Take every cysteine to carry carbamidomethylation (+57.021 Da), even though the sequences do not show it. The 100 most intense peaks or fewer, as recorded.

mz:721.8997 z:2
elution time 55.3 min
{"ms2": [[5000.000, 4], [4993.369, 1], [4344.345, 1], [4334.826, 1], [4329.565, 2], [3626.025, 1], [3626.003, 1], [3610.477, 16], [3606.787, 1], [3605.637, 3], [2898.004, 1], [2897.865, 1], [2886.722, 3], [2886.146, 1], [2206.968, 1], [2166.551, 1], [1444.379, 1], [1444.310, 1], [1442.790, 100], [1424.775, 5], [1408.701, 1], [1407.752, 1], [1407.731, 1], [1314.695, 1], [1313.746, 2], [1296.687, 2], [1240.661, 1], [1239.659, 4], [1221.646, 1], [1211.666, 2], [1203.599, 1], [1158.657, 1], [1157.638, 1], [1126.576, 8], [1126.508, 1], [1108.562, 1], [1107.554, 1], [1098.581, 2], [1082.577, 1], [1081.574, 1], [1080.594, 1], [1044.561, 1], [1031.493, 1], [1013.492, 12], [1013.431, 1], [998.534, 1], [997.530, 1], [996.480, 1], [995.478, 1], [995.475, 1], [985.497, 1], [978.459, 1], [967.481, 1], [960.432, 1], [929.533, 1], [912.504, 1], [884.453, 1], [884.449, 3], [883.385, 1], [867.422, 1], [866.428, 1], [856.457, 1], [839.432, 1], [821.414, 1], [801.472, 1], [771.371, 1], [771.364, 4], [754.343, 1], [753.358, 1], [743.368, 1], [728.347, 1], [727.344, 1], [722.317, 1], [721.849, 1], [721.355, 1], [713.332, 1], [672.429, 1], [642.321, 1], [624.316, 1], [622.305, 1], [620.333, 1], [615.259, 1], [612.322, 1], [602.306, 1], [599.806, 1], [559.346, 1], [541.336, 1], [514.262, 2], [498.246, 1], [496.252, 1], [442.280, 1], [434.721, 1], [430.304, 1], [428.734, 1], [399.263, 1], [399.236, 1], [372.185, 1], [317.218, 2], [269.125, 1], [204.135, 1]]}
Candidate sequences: {"ERLDQELELIGK": "99%"}
Modifications: none | Chemical formula: C62H107N17O22 | Calculated monoisotopic mass: 1441.7777 Da | Intensity explained: 77% | Cleavages seen: 11 of 11 | Residues the ladder does not order: none
Fragment assignments: 204.135: y_2; 317.218: y_3; 430.304: y_4; 559.346: y_5; 672.429: y_6; 801.472: y_7; 929.533: y_8; 1044.561: y_9; 1157.638: y_10; 1313.746: y_11; 399.236: b_3; 514.262: b_4; 642.321: b_5; 771.364: b_6; 884.449: b_7; 1013.492: b_8; 1126.576: b_9; 1239.659: b_10; 620.333: b_10^2+; 1296.687: b_11; 541.336: y_5-H2O; 912.504: y_8-NH3; 269.125: b_2-NH3; 496.252: b_4-H2O; 624.316: b_5-H2O; 753.358: b_6-H2O; 754.343: b_6-NH3; 995.478: b_8-H2O; 498.246: b_8-H2O^2+; 1108.562: b_9-H2O; 1221.646: b_10-H2O; 743.368: a_6; 856.457: a_7; 985.497: a_8; 1098.581: a_9; 1211.666: a_10; 1442.790: precursor; 996.480: b_8-H2O isotope; 1240.661: b_10 isotope

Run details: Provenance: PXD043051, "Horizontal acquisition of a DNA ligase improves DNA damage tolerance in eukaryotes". Sample source (organism): Adineta vaga. Experimental condition: material: whole animal soluble protein extract. The sample was digested using trypsin. Acquisition was done on timsTOF Pro.